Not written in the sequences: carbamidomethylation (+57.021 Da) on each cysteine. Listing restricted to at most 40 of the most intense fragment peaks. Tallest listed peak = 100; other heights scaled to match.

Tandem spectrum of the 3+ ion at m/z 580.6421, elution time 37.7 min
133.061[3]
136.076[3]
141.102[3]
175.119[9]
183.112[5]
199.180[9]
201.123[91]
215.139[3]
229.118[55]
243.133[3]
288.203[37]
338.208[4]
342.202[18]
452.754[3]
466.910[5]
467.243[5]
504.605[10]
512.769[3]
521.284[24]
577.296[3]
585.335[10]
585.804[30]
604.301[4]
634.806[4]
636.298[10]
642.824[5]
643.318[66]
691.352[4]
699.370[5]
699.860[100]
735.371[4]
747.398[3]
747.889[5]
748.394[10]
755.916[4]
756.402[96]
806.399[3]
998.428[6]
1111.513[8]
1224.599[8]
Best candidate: DLLIN[+0.9840]EHRYPAEIR
Est. probability: 99%
PTMs: deamidation on N5; Elemental formula: C77H122N22O24; Theoretical neutral mass: 1738.9002 Da; Intensity explained: 88%; Bond coverage: 10 of 13; Species: Homo sapiens; Precursor neutral mass: 1738.904 Da; Order not shown by the fragments: D1-L2, P10-E12
Fragment ions:
mz,ion
699.860,y11^2
756.402,y12^2
201.123,a2
643.318,y10^2
229.118,b2
288.203,y2
585.804,y9^2
521.284,y8^2
342.202,b3
585.335,y5
748.394,y6
504.605,y12^3
175.119,y1
747.889,y12-NH3^2
467.243,y11^3 iso1
466.910,y11^3
691.352,y11-NH3^2
634.806,y10-NH3^2
747.398,y12-H2O^2
577.296,y9-NH3^2
215.139,internal EI-CO
452.754,y7^2
136.076,immonium Y
243.133,internal EI
512.769,y8-NH3^2

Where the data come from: Taxonomy: Homo sapiens. The digest was prepared with trypsin. These are HCD spectra.